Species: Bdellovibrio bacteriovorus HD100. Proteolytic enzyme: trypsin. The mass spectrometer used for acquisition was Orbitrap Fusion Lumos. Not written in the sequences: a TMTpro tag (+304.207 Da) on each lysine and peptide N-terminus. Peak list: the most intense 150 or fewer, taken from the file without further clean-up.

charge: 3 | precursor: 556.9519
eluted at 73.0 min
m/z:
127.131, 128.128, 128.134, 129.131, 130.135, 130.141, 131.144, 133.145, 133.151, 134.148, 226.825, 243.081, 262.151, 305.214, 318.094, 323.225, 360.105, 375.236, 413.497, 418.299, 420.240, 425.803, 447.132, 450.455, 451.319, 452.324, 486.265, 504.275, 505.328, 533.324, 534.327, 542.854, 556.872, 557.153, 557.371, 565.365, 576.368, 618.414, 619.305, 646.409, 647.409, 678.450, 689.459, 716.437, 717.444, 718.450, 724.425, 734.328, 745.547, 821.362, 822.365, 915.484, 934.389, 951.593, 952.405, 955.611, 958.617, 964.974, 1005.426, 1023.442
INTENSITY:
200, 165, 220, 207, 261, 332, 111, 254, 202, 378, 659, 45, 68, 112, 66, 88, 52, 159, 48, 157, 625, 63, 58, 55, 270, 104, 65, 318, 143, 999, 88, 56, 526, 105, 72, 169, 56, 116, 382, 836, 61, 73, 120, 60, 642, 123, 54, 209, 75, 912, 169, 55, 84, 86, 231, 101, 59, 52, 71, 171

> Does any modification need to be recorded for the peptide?
No, none to report.

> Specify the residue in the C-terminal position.
R = arginine.

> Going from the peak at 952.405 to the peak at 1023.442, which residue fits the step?
Delta = 71.037; match: alanine (A) (residue mass 71.037).

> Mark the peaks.
262.151 [y2 +SR], 375.236 [y3 +L], 504.275 [y4 +E], 619.305 [y5 +D], 734.328 [y6 +D], 821.362 [y7 +S], 952.405 [y8 +M], 1023.442 [y9 +A], 420.240 [b1 +D], 533.324 [b2 +L], 646.409 [b3 +L], 717.444 [b4 +A], 486.265 [y4-H2O], 934.389 [y8-H2O], 1005.426 [y9-H2O], 505.328 [a2], 618.414 [a3], 318.094 [int(SDD)], 360.105 [int(DDE)], 447.132 [int(SDDE)], 305.214 [intact tag], 127.131 [tag reporter], 128.128 [tag reporter], 128.134 [tag reporter], 129.131 [tag reporter], 130.135 [tag reporter], 130.141 [tag reporter], 131.144 [tag reporter], 133.145 [tag reporter], 133.151 [tag reporter], 134.148 [tag reporter], 534.327 [b2 iso1], 647.409 [b3 iso1], 718.450 [b4 iso1], 822.365 [y7 iso1]

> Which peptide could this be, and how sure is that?
DLLAMSDDELSR
Confidence: 0.99
Alternative assignments: none found

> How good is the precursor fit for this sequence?
The calculated m/z comes out at 556.9526, for an error of -1.3 ppm.

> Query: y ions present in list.
y2, y3, y4, y5, y6, y7, y8 and y9.

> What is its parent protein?
Lipoprotein-releasing system ATP-binding protein LolD (lolD, Q6MMY0), residues 67 to 78.